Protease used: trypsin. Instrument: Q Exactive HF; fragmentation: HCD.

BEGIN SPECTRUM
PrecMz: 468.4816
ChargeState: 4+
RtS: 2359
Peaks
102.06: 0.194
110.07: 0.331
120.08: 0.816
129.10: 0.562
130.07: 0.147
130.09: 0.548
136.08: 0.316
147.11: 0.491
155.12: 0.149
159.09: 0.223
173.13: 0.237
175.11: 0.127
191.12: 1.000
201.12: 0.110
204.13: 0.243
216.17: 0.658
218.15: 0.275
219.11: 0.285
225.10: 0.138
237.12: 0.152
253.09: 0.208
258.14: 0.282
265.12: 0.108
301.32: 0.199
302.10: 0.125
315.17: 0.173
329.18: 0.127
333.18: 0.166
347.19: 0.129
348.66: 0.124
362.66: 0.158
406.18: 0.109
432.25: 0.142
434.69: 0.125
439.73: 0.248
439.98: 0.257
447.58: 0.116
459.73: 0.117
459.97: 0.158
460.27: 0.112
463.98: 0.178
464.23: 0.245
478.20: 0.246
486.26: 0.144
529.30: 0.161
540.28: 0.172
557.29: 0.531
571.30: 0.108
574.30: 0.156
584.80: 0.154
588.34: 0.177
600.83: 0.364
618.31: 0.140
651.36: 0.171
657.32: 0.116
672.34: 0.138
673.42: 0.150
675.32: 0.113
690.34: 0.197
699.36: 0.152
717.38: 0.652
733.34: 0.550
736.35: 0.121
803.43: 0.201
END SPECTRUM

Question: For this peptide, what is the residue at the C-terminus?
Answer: It is lysine (K).

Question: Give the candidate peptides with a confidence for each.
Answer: DHRWESGSLLEREEK
Probability: 99%

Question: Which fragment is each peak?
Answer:
102.06	Imm-E
110.07	Imm-H
129.10	y1-H2O
130.07	y2-NH3(2+)
130.09	y1-NH3
147.11	y1
159.09	Imm-W
225.10	a2
253.09	b2
258.14	y2-H2O
362.66	b5(2+)
406.18	b6(2+)
434.69	b7(2+)
439.73	y14(4+)
439.98	y14(4+) 13C
463.98	precursor-H2O(4+)
464.23	precursor-NH3(4+)
478.20	b8(2+)
540.28	y13(3+)
574.30	y10(2+)
690.34	y5
803.43	y6
Probably mixed in: AFEQLEAK (2+), giving y2 218.15, b2 219.11, y3 347.19, y4 460.27, y5 588.34, y6 717.38